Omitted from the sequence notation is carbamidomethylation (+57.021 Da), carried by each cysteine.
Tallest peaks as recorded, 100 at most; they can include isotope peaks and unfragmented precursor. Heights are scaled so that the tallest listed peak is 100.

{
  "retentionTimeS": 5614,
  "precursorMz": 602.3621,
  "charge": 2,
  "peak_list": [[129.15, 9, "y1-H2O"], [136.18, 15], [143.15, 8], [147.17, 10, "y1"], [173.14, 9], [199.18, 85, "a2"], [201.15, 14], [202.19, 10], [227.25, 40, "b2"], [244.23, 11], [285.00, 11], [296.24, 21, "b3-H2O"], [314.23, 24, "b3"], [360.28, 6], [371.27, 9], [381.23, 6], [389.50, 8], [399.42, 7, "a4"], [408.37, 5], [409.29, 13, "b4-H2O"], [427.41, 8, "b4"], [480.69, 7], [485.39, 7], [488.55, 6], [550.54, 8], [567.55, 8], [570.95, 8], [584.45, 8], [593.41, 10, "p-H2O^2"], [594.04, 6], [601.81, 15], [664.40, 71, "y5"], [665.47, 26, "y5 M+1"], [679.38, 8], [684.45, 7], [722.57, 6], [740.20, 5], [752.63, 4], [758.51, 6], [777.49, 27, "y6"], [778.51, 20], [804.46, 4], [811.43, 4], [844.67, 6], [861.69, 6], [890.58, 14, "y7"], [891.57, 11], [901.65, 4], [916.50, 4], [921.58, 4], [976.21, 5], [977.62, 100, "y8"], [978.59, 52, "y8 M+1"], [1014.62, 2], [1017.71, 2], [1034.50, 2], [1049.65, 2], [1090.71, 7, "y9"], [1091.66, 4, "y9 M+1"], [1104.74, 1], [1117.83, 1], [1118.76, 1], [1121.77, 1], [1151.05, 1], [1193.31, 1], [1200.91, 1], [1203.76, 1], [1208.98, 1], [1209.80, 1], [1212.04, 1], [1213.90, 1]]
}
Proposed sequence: LLSLLPCIFK - 99%
Mods: only the fixed ones | Matched intensity: 63% | Cleavages seen: 6 of 9 | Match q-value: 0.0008 | Observed mass: 1202.710 Da

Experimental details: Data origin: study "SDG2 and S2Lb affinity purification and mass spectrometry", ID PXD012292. Organism(s): Arabidopsis thaliana. Affinity purification-mass spectrometry was used to identify proteins interacting with the Arabidopsis histone H3K4 methyltransferase SDG2 and the COMPASS-like subunit S2Lb. Immunoprecipitates from myc-SDG2 and S2Lb-GFP expressing seedlings were compared with wild-type seedling controls across biological replicates. Experimental condition: material: seedlings; time: 10 days old. The peptides result from digestion with trypsin. Instrument of acquisition: Orbitrap Fusion. Fragment masses are of low resolution, good to about 0.5 m/z.